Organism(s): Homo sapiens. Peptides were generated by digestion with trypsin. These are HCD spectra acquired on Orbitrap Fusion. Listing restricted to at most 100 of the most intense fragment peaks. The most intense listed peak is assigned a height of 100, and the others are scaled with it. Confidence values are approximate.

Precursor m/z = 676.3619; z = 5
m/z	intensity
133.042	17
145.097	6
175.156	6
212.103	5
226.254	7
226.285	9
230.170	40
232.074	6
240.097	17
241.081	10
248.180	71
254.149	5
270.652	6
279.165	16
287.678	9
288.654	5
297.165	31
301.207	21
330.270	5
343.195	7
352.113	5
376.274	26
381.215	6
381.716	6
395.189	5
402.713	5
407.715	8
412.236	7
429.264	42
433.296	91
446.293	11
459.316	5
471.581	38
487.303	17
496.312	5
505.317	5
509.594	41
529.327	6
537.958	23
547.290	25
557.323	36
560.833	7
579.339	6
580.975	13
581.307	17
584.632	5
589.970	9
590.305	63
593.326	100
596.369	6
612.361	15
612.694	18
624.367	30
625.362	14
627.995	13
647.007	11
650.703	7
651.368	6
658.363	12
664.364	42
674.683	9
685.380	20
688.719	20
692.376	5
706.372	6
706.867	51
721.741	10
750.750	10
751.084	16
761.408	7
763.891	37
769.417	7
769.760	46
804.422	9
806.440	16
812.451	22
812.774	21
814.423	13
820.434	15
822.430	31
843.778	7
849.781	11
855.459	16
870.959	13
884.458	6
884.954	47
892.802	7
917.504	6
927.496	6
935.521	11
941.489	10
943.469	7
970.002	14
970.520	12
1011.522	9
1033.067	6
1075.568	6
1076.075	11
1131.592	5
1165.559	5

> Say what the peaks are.
376.27 (y1 +K[TMT6plex]); 505.32 (y2 +E); 496.31 (y4^2 +K[TMT6plex]E); 560.83 (y5^2 +E); 579.34 (y8^3 +K[TMT6plex]EE); 612.36 (y9^3 +V); 650.70 (y10^3 +D); 688.72 (y11^3 +N); 721.74 (y12^3 +V); 750.75 (y13^3 +S); 769.76 (y14^3 +G); 812.45 (y15^3 +Q); 855.46 (y16^3 +E); 301.21 (b1 +[TMT6plex]-A); 429.26 (b2 +Q); 557.32 (b3 +Q); 685.38 (b4 +Q); 814.42 (b5 +E); 943.47 (b6 +E); 487.30 (y2-H2O); 412.24 (b2-NH3); 529.33 (a3); 230.17 (tag ion); 612.69 (y9^3+i); 751.08 (y13^3+i)

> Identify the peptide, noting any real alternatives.
[TMT6plex]-AQQQEEQGSVNDVK[TMT6plex]EEEK[TMT6plex]EEK[TMT6plex] (0.99)

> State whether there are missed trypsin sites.
2, after K14 and K18.